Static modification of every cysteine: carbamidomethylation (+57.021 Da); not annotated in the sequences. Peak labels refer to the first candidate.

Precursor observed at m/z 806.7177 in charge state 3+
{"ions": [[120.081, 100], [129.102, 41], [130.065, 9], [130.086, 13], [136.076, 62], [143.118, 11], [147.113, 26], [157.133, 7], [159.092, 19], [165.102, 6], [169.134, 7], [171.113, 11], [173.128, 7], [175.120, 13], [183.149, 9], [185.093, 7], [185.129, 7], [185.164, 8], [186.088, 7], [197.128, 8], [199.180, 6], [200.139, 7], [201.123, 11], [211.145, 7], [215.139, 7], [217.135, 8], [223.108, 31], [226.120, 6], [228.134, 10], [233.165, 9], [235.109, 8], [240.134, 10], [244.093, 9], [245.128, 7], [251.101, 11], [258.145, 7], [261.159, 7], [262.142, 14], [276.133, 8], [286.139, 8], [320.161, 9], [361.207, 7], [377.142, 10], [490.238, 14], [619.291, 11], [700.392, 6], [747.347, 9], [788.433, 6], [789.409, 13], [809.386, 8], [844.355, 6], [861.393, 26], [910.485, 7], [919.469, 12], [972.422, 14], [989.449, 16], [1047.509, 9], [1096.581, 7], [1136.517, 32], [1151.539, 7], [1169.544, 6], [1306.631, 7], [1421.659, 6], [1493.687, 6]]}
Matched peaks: imm. F = 120.081 | imm. Y = 136.076 | y1-H2O = 129.102 | y9 = 1136.517 | a2 = 223.108 | y1 = 147.113 | y7 = 861.393 | y8 = 989.449 | y8-NH3 = 972.422 | y2 = 262.142 | y1-NH3 = 130.086 | internal-VA = 171.113 | y5 = 619.291 | b2 = 251.101 | internal-VA-CO = 143.118 | internal-SI = 201.123 | internal-GSI-H2O = 240.134 | b4-H2O = 377.142 | internal-ADG = 244.093 | y19-NH3^2 = 1047.509 | internal-VGY = 320.161 | internal-IF-CO = 233.165 | y6 = 747.347 | internal-VAD = 286.139 | internal-FQ = 276.133 | b8-H2O = 809.386 | internal-IF = 261.159 | y3 = 361.207 | internal-GSI = 258.145 | y11 = 1306.631 | internal-SI-CO = 173.128 | b12-H2O = 1151.539 | y12 = 1421.659 | b12 = 1169.544
Proposed peptide: SYGSIVGYVADGIFQNQEEVDK (99%)
Modifications: none; Elemental formula: C107H160N26O38; Precursor mass error: -3.1 ppm; Explained intensity: 70%; Bonds covered: 12 of 21; Observed mass: 2417.131 Da; Order taken from the database: S1-Y2, G3-A10

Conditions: Digestion was done with trypsin. Instrument: Q Exactive HF, HCD.